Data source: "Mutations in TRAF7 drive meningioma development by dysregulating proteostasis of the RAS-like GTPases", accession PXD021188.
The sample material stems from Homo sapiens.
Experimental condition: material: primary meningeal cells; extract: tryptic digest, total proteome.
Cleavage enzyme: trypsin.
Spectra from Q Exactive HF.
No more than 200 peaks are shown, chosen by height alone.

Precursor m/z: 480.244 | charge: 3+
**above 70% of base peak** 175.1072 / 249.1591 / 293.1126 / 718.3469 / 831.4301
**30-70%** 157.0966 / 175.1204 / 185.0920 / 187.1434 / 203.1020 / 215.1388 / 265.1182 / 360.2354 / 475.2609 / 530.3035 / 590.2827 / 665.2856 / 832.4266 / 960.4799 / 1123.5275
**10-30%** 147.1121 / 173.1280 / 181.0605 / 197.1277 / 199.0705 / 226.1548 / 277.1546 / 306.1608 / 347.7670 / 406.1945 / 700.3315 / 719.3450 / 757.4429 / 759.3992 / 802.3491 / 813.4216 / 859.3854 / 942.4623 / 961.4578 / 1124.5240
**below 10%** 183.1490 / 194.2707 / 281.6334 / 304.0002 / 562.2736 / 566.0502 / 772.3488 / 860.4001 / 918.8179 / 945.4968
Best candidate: TTIYEIQDDRGK - 0.99
Source protein: Gamma-interferon-inducible protein 16 (IFI16, Q16666)
Protein positions: 331-342
Organism: Homo sapiens
Ions assigned:
147.1121	y1
175.1072	a2
185.0920	b2-H2O
187.1434	internal-TI-CO
197.1277	internal-TI-H2O
203.1020	b2
215.1388	internal-TI
249.1591	internal-IY-CO
265.1182	internal-YE-CO
277.1546	internal-IY
293.1126	internal-YE
360.2354	y3
406.1945	internal-IYE
475.2609	y4
562.2736	y9++
590.2827	y5
700.3315	y6-H2O
718.3469	y6
719.3450	y6 13C
813.4216	y7-H2O
831.4301	y7
832.4266	y7 13C
942.4623	y8-H2O
960.4799	y8
1123.5275	y9
1124.5240	y9 13C